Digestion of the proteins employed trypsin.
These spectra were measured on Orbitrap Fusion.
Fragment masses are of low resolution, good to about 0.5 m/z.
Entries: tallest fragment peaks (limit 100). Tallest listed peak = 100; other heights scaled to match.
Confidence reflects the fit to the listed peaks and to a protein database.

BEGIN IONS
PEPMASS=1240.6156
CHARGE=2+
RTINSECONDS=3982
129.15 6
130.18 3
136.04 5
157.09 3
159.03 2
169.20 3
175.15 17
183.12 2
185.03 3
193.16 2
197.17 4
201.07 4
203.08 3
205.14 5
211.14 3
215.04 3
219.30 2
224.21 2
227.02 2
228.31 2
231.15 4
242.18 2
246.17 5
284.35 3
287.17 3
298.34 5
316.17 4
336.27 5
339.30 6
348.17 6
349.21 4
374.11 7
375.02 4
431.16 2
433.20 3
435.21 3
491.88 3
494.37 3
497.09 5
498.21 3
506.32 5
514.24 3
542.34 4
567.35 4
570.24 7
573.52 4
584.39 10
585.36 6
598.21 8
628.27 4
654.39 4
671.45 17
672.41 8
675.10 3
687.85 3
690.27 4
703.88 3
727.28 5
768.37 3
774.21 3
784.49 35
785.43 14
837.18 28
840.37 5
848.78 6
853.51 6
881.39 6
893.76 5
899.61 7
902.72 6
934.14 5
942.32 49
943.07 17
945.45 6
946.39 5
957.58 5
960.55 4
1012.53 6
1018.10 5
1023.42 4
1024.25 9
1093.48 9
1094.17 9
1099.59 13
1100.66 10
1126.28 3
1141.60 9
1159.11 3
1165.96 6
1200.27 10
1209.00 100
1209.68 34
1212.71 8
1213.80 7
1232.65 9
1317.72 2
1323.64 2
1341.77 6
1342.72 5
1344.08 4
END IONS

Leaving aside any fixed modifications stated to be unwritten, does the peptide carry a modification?
Yes. To report: oxidation on M3.

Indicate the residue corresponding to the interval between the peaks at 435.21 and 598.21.
For a gap of 163.00, the match is tyrosine (Y), with residue mass 163.06.

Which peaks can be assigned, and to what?
942.32 = y17^2+, 784.49 = y7, 837.18 = y15^2+, 671.45 = y6, 175.15 = y1, 785.43 = y7 M+1, 1099.59 = y10, 584.39 = y5, 1100.66 = y10 M+1, 672.41 = y6 M+1, 1212.71 = y11, 598.21 = b5, 1213.80 = y11 M+1, 899.61 = y8, 570.24 = a5, 1341.77 = y12, 1012.53 = y9, 945.45 = b8, 1342.72 = y12 M+1, 136.04 = imm Y, 246.17 = y2, 231.15 = b2, 567.35 = y5-17, 654.39 = y6-17, 435.21 = b4, 157.09 = y1-18, 203.08 = a2, 1323.64 = y12-18

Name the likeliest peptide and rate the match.
TEM[Oxidation]GYPLHGHELSLDISPLQAR, secure, 99%

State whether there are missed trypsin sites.
Count: 0.

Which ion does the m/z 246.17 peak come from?
The peak at m/z 246.17 belongs to y2, i.e. the last 2 residues (AR), charge 1+.

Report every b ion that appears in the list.
b2, b4, b5 and b8.

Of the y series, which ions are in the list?
y1, y2, y5, y6, y7, y8, y9, y10, y11, y12, y15 and y17.